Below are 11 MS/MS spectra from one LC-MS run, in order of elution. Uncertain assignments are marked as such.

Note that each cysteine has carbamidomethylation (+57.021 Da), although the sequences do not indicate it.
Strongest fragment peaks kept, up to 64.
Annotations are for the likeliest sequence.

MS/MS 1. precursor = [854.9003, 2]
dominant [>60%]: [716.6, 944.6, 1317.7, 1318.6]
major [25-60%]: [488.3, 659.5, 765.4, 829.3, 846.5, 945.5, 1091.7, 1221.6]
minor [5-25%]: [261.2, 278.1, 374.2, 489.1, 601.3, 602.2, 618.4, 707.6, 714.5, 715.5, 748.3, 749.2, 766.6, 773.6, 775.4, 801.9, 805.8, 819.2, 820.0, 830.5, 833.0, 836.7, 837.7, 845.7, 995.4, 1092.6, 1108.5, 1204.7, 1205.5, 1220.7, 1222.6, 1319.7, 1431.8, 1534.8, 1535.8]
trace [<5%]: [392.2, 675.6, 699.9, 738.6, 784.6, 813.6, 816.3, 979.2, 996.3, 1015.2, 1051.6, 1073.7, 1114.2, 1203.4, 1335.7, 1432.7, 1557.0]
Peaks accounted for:
ion	m/z
b2-NH3+	261.2
b2+	278.1
b3+	392.2
y4+	488.3
y5+ or b5-NH3+	601.3
b5+	618.4
y11++	659.5
y12-H2O++	707.6
y6+	714.5
y6+ isotope	715.5
y12++	716.6
b6-NH3+	748.3
b6-NH3+ isotope	749.2
b6+	765.4
y13++	773.6
y7+	829.3
precursor-H2O++	845.7
y8+	944.6
y8+ isotope	945.5
b8+	995.4
b8+ isotope	996.3
y9-H2O+	1073.7
y9+	1091.7
y9+ isotope	1092.6
b9+	1108.5
b10-NH3+	1204.7
y10+	1220.7
b10+	1221.6
b10+ isotope	1222.6
y11+	1317.7
y11+ isotope	1318.6
b11+	1335.7
y12+	1431.8
y12+ isotope	1432.7
b13+	1534.8
Rank 1: YNNPEFN[Deamidated]DLINQAR
Estimated probability: 0.95

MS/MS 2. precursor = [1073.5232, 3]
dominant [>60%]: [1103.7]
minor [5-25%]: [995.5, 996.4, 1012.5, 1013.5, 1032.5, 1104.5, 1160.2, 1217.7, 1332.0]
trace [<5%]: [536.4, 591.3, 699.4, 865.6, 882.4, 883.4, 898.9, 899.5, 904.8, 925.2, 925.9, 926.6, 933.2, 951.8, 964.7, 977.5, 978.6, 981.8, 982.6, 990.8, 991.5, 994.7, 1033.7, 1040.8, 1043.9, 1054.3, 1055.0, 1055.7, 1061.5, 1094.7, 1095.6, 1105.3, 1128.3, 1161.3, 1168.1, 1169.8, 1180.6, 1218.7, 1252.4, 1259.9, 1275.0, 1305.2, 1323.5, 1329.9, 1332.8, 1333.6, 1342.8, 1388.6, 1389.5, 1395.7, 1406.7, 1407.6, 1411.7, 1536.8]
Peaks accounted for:
ion	m/z
b8+	899.5
y18++	933.2
y9+	978.6
b9-NH3+	995.5
b9-NH3+ isotope	996.4
b9+	1012.5
b9+ isotope	1013.5
y21++	1103.7
y22++	1160.2
y11+	1180.6
y23++	1217.7
y25++	1332.0
Rank 1: AEELINNDIPEN[Deamidated]GNITVTVSDSKPEGFDAK via the M+1 peak
Estimated probability: 0.70
Other possibilities: AEELINNDIPENGN[Deamidated]ITVTVSDSKPEGFDAK via the M+1 peak 0.15

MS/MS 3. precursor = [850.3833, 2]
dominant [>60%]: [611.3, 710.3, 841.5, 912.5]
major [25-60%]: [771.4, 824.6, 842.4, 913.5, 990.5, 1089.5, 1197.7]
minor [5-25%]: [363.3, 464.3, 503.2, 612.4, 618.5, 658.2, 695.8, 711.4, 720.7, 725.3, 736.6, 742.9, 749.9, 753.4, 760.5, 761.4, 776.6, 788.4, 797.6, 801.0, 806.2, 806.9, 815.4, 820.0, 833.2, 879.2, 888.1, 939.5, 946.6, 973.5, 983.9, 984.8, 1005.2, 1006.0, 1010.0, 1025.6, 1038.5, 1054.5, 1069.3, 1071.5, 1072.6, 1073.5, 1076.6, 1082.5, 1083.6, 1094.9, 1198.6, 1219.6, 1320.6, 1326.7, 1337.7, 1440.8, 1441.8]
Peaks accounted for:
ion	m/z
y3+	363.3
y4+	464.3
b4+	503.2
y5+	611.3
y5+ isotope	612.4
b6-NH3+	658.2
y6+	710.3
y6+ isotope	711.4
b7-NH3+	771.4
b7+	788.4
y14++	801.0
y8+	912.5
y8+ isotope	913.5
b9-NH3+	973.5
b9+	990.5
y9+	1025.6
b10-H2O+	1071.5
b10-NH3+	1072.6
b10-NH3+ isotope	1073.5
y10+	1082.5
y10+ isotope	1083.6
b10+	1089.5
y11+	1197.7
y11+ isotope	1198.6
b11-NH3+	1219.6
b12-NH3+	1320.6
y12+	1326.7
b12+	1337.7
y13+	1440.8
y13+ isotope	1441.8
Rank 1: VCNEN[Deamidated]GIAMVFTGMR
Estimated probability: 0.98

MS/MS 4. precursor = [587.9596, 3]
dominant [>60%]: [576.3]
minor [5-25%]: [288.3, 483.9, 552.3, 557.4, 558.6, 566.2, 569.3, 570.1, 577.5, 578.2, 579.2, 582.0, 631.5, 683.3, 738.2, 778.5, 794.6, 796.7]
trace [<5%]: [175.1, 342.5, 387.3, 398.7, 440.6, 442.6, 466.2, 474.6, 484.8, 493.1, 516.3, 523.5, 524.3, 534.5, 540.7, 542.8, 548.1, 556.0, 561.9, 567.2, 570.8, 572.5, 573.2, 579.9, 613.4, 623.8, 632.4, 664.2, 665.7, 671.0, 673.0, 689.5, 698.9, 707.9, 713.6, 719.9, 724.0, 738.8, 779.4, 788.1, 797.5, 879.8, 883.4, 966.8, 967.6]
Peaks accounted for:
ion	m/z
y2+	288.3
b7++	398.7
y7++	440.6
y8++ or b9-H2O++	483.9
b5-H2O+	552.3
b10-H2O++	557.4
b5+	570.1
b11++	623.8
y5+	631.5
y5+ isotope	632.4
b6+	683.3
b13++	738.2
y6+	778.5
y6+ isotope	779.4
b14++	794.6
b8+	883.4
Rank 1: HTN[Deamidated]ESLISTFDEVLR
Estimated probability: 0.90

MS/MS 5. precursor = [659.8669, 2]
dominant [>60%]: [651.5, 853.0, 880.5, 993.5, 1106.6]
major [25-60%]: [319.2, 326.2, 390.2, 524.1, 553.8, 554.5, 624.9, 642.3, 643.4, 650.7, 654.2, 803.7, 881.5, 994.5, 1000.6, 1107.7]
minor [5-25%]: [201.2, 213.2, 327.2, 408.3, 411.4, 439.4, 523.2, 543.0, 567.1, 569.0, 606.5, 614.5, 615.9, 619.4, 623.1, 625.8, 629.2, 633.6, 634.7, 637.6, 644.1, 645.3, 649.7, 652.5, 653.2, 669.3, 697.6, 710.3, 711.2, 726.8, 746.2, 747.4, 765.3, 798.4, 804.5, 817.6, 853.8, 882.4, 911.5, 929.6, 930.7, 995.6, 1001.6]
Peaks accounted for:
ion	m/z
b2+	213.2
y3+	319.2
b3+	326.2
y4+	390.2
a4+	411.4
b4+	439.4
y10++	553.8
b5+	554.5
precursor-H2O++	650.7
y7+	765.3
b7-H2O+	798.4
y8+	880.5
y8+ isotope	881.5
b8-H2O+	911.5
b8+	929.6
b8+ isotope	930.7
y9+	993.5
y9+ isotope	994.5
b9+	1000.6
b9+ isotope	1001.6
y10+	1106.6
y10+ isotope	1107.7
Rank 1: VLIIDDFLAN[Deamidated]GK
Estimated probability: 0.90

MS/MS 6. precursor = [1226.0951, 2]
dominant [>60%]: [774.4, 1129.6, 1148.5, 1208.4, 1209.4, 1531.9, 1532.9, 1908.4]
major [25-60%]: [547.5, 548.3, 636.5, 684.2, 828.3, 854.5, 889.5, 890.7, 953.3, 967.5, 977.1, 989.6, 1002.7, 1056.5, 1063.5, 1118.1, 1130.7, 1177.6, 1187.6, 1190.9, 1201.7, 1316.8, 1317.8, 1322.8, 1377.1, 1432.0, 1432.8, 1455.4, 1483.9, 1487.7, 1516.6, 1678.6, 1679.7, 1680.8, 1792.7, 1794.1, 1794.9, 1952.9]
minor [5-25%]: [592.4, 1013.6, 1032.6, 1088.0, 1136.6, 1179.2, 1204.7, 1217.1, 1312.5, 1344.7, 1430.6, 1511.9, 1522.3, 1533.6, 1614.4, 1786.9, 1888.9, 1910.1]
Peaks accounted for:
ion	m/z
y5+	547.5
y7+	774.4
y8+	889.5
y10+	1088.0
y20++	1148.5
y11+	1201.7
precursor-H2O++	1217.1
y12+	1316.8
y13+	1432.0
y14+	1532.9
y15+	1679.7
y15+ isotope	1680.8
y16+	1794.1
y16+ isotope	1794.9
Rank 1: GVNCINNFTDN[Deamidated]NVVDNLSTVLK
Estimated probability: 0.30
Other possibilities: GVNCINN[Deamidated]FTDNNVVDNLSTVLK 0.25; GVNCIN[Deamidated]NFTDNNVVDNLSTVLK 0.15; GVN[Deamidated]CINNFTDNNVVDNLSTVLK 0.15

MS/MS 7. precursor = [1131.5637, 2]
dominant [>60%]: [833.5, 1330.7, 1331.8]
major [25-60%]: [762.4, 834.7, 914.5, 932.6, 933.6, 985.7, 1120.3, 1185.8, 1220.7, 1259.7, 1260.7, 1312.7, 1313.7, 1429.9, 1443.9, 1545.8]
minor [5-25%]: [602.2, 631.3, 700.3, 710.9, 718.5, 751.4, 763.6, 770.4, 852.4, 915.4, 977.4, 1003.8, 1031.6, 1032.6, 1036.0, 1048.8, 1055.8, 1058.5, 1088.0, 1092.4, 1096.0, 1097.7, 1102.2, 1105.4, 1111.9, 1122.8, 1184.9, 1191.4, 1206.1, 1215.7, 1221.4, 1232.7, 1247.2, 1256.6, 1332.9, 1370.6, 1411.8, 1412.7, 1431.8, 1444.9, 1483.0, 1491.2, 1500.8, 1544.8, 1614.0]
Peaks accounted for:
ion	m/z
y6+	631.3
b7-H2O+	700.3
y7+	762.4
y7+ isotope	763.6
y8+	833.5
y8+ isotope	834.7
b9-H2O+ or y9-H2O+	914.5
y9+	932.6
y9+ isotope	933.6
y10+	1031.6
y10+ isotope	1032.6
precursor-H2O++	1122.8
y12+	1259.7
y12+ isotope	1260.7
b13-H2O+	1312.7
b13-H2O+ isotope	1313.7
y13+ or b13+	1330.7
b14-H2O+	1411.8
b14+	1429.9
y14+	1443.9
y14+ isotope	1444.9
b15+	1500.8
y15+	1544.8
Rank 1: SGETEDVTIADLVVAMN[Deamidated]AGQIK
Estimated probability: 0.65
Other possibilities: SGETEDVTIADLVVAMNAGQ[Deamidated]IK 0.20

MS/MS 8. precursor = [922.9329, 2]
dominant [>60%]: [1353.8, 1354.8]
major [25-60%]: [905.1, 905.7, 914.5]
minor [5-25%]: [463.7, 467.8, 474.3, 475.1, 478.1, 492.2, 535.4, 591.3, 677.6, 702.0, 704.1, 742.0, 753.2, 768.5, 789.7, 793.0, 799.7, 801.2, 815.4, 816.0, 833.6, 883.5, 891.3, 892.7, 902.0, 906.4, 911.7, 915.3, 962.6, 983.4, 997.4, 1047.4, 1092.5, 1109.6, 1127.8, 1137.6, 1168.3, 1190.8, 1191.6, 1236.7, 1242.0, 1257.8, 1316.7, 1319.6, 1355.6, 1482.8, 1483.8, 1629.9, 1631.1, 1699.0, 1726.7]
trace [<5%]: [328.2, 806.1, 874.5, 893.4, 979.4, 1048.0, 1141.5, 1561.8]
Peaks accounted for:
ion	m/z
b4-H2O+	474.3
b4+	492.2
y5+	591.3
y11++	677.6
y12++	742.0
y7+	833.6
b7+	883.5
y8+	962.6
y9+	1109.6
b9+	1141.5
b10-H2O+	1236.7
y11+	1353.8
y11+ isotope	1354.8
y12+	1482.8
y13+	1629.9
b14+	1699.0
Rank 1: NTFEPFFEEIESN[Deamidated]LK
Estimated probability: 0.95

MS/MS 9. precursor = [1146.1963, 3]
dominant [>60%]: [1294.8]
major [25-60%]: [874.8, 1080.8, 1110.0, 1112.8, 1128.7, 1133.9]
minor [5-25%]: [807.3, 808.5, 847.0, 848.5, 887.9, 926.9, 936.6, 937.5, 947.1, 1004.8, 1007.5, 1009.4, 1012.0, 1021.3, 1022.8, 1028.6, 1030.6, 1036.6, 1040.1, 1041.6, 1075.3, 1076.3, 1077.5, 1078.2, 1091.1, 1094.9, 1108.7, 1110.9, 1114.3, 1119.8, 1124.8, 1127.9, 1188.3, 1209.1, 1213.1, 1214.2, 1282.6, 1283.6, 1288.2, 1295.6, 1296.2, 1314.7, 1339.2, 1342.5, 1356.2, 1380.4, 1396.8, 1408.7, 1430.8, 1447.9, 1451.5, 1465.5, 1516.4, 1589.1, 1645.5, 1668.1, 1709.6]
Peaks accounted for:
ion	m/z
y7+	807.3
b7+	848.5
y8+	936.6
y9+	1007.5
y18++	1021.3
y10+	1108.7
y22++	1213.1
b11+	1282.6
y23++	1294.8
y25++	1408.7
b28++	1589.1
b29++	1645.5
Rank 1: LYEITDIYN[Deamidated]GVLSAIENEECTAESMEEALK via the M+1 peak
Estimated probability: 0.80

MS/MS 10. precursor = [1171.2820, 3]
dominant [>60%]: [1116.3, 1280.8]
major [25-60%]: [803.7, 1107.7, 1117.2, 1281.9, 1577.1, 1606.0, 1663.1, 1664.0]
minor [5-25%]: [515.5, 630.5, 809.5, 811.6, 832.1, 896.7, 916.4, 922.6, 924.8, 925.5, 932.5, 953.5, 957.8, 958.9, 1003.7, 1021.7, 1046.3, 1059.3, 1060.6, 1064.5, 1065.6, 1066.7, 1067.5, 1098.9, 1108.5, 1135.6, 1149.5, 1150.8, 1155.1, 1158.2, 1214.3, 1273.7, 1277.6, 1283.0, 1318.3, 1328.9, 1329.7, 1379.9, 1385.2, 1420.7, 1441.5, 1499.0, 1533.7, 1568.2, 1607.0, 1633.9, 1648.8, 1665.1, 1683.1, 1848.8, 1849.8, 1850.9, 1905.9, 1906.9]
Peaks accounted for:
ion	m/z
y5+	515.5
y6+	630.5
y15++	803.7
y16++	832.1
y17++	896.7
b16++	924.8
y18++	932.5
b17++	953.5
y20++	1046.3
b9+	1064.5
b9+ isotope	1065.6
b20++	1116.3
y22-H2O++ or y11-NH3+	1150.8
y24++	1273.7
b23++	1277.6
y12+	1280.8
y12+ isotope	1281.9
y13+	1379.9
b25++	1385.2
b12+	1420.7
b26++	1441.5
b27++	1499.0
b13+	1533.7
b29++	1577.1
y15+	1606.0
y15+ isotope	1607.0
b14+	1648.8
y16+	1663.1
y16+ isotope	1664.0
b31++ or y31-H2O++	1683.1
b16+	1848.8
b16+ isotope	1849.8
b17+	1905.9
b17+ isotope	1906.9
Rank 1: KDFAENEMVENLLDAEGPEVLPITLIDGVLVK via the M+1 peak
Estimated probability: 0.99

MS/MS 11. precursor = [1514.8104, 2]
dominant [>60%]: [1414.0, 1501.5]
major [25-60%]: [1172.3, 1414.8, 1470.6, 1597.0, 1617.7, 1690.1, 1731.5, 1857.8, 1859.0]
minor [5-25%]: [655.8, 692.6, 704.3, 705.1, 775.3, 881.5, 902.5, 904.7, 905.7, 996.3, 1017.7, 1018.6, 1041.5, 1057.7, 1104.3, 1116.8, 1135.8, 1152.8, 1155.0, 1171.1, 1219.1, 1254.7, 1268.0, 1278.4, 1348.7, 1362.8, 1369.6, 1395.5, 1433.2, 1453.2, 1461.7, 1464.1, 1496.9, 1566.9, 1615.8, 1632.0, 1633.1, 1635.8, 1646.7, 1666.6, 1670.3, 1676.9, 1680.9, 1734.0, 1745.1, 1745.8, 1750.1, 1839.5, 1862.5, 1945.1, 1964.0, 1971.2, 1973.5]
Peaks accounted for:
ion	m/z
y6+	704.3
y8+	904.7
y9+	1017.7
b10+	1057.7
y10+	1116.8
b11-H2O+	1152.8
y13+	1414.0
y13+ isotope	1414.8
y27++	1464.1
b15-H2O+	1597.0
y16+	1745.1
y17+	1857.8
y18+	1971.2
Rank 1: TLETLTGIDLIIDDTPEAVILSGFDPIR via the M+1 peak
Estimated probability: 0.70

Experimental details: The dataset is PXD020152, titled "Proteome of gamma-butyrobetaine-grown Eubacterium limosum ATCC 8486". The sample analysed here came from Eubacterium limosum. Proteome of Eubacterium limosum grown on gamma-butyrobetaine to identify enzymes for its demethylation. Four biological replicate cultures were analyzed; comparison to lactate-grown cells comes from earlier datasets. Sample details: strain: ATCC 8486; genome: CP019962.1; material: cells; treatment: gamma-butyrobetaine as growth substrate; dose: 50 mM; medium: defined anaerobic low salt medium. Enzyme used for proteolysis: trypsin. Instrument = Orbitrap Fusion. Fragment masses are of low resolution, good to about 0.5 m/z.